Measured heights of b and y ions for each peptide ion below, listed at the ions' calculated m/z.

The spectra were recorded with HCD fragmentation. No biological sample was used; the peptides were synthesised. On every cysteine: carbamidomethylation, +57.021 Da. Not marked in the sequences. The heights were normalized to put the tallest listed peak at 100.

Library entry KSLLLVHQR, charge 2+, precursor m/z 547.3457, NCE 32
175.119; I=26 = y1
216.134; I=13 = b2
303.178; I=16 = y2
326.698; I=5 = y5^2
329.218; I=13 = b3
383.240; I=6 = y6^2
439.782; I=12 = y7^2
440.236; I=47 = y3
442.302; I=15 = b4
483.298; I=15 = y8^2
539.305; I=75 = y4
555.386; I=10 = b5
652.389; I=100 = y5
654.455; I=6 = b6
765.473; I=74 = y6
791.514; I=5 = b7
878.557; I=55 = y7
919.572; I=2 = b8
965.589; I=100 = y8

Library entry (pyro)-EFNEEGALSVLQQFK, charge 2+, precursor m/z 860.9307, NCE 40
147.113; I=47 = y1
259.108; I=33 = b2
294.181; I=38 = y2
373.151; I=100 = b3
422.240; I=15 = y3
502.193; I=46 = b4
550.298; I=13 = y4
663.382; I=53 = y5
688.257; I=32 = b6
762.451; I=23 = y6
849.483; I=28 = y7
962.567; I=21 = y8
1090.625; I=26 = y10

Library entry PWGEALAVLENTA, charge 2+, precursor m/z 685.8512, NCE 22
191.103; I=20 = y2
284.139; I=5 = b2
305.146; I=21 = y3
434.188; I=14 = y4
470.203; I=11 = b4
547.272; I=61 = y5
646.341; I=14 = y6
654.325; I=33 = b6
717.378; I=9 = y7
725.362; I=38 = b7
824.430; I=100 = b8
937.514; I=28 = b9
1066.557; I=29 = b10
1180.600; I=11 = b11

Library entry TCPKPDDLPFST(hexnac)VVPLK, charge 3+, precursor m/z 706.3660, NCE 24
147.113; I=9 = y1
262.086; I=47 = b2
357.250; I=97 = y3
407.674; I=5 = b7^2
456.318; I=25 = y4
464.216; I=28 = b8^2
487.233; I=11 = b4
512.742; I=33 = b9^2
555.386; I=12 = y5
586.276; I=17 = b10^2
595.837; I=34 = y9^2
629.792; I=10 = b11^2
814.340; I=34 = b7
927.424; I=100 = b8
946.546; I=14 = y7
1093.614; I=3 = y8
1190.667; I=12 = y9

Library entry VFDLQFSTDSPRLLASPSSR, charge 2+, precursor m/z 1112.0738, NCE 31
175.119; I=9 = y1
247.144; I=1 = b2
362.171; I=13 = b3
446.236; I=7 = y4
475.255; I=4 = b4
533.268; I=6 = y5
542.317; I=4 = y10^2
585.833; I=100 = y11^2
603.314; I=5 = b5
604.305; I=5 = y6
643.347; I=2 = y12^2
717.389; I=4 = y7
750.382; I=5 = b6
810.921; I=2 = y15^2
830.473; I=4 = y8
874.950; I=1 = y16^2
931.492; I=72 = y17^2
989.005; I=4 = y18^2
1053.489; I=8 = b9
1083.627; I=2 = y10
1170.659; I=20 = y11

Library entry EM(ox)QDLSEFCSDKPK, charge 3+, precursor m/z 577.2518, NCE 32
147.113; I=8 = y1
186.634; I=2 = y3^2
244.166; I=61 = y2
277.085; I=12 = b2
287.663; I=5 = y5^2
367.679; I=26 = y6^2
372.261; I=38 = y3
441.213; I=35 = y7^2
487.287; I=17 = y4
505.734; I=11 = y8^2
520.171; I=9 = b4
549.250; I=45 = y9^2
574.320; I=80 = y5
605.792; I=24 = y10^2
633.255; I=10 = b5
663.306; I=36 = y11^2
720.287; I=5 = b6
727.335; I=27 = y12^2
734.350; I=100 = y6
800.853; I=2 = y13^2
849.329; I=5 = b7
881.419; I=57 = y7
1010.461; I=18 = y8
1097.493; I=22 = y9
1210.577; I=6 = y10
1325.604; I=3 = y11

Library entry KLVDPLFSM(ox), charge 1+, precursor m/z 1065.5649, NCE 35
166.053; I=25 = y1
242.186; I=7 = b2
253.085; I=29 = y2
341.255; I=23 = b3
400.154; I=44 = y3
456.282; I=88 = b4
513.238; I=5 = y4
553.334; I=4 = b5
610.291; I=100 = y5
666.419; I=33 = b6
725.317; I=7 = y6
813.487; I=34 = b7
900.519; I=14 = b8

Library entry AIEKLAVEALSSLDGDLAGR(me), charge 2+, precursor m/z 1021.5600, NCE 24
246.156; I=11 = y2
430.277; I=8 = y4
442.266; I=12 = b4
555.350; I=26 = b5
602.326; I=40 = y6
626.387; I=36 = b6
717.353; I=14 = y7
725.456; I=58 = b7
830.437; I=14 = y8
854.498; I=30 = b8
864.978; I=23 = y17^2
917.469; I=47 = y9
925.535; I=33 = b9
929.499; I=15 = y18^2
1004.501; I=100 = y10
1038.619; I=81 = b10
1117.585; I=32 = y11
1125.651; I=39 = b11
1188.622; I=52 = y12
1317.664; I=61 = y13
1416.733; I=35 = y14
1440.794; I=31 = b14
1487.770; I=34 = y15
1600.854; I=26 = y16

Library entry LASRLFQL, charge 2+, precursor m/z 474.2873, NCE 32
132.102; I=28 = y1
185.128; I=31 = b2
260.160; I=7 = y2
271.176; I=2 = b5^2
272.160; I=1 = b3
344.711; I=3 = b6^2
407.229; I=2 = y3
428.262; I=25 = b4
541.346; I=22 = b5
676.414; I=8 = y5
688.414; I=67 = b6
763.446; I=100 = y6
816.473; I=44 = b7
834.483; I=82 = y7

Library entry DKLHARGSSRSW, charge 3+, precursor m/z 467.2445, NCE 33
205.097; I=1 = y1
244.129; I=7 = b2
357.213; I=5 = b3
361.209; I=2 = b6^2
418.212; I=2 = y7^2
433.236; I=1 = b8^2
453.731; I=16 = y8^2
476.752; I=1 = b9^2
494.272; I=1 = b4
522.260; I=66 = y9^2
578.802; I=100 = y10^2
642.850; I=3 = y11^2
679.316; I=3 = y6